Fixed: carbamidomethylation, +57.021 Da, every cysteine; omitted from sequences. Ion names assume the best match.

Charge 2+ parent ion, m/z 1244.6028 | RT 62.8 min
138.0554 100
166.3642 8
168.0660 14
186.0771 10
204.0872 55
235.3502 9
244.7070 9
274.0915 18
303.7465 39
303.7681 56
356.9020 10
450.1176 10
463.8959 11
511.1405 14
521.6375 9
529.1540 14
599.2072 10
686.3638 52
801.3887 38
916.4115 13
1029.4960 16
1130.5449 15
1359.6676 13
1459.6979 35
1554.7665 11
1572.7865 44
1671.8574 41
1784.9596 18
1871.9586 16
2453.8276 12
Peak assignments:
* 529.15 = b6-NH3
* 599.21 = b7-H2O
* 686.36 = y5
* 801.39 = y6
* 916.41 = b10
* 1029.50 = b11
* 1130.54 = b12
* 1459.70 = b15
* 1554.77 = b16-H2O
* 1572.79 = b16
* 1671.86 = y14
* 1784.96 = y15
* 1871.96 = y16
Possible peptides:
* GGSDNDASLVITDLTLDDYGRYK (0.90)
Modified residues: none
Mass error: +5.8 ppm
Intensity explained: 45%
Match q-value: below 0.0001
From protein: Hyaluronan and proteoglycan link protein 1 (HAPLN1, Q28381)
Observed mass: 2487.191 Da
Residues whose order the peaks leave open: G1-A7, D13-T15, Y19-K23

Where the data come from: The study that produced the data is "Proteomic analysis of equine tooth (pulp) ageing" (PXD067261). Species of origin: Equus caballus. Label-free proteomics of horse cheek tooth dental pulp to characterise protein changes with ageing and dental disease. Teeth came from mature adult, old healthy and diseased (apical infection) horses, with old healthy teeth as age-matched controls for disease. Recorded for this sample: material: dental pulp of cheek tooth; extract: guanidine hydrochloride extract. The proteins were cleaved with trypsin. Note that the instrument was Q Exactive HF.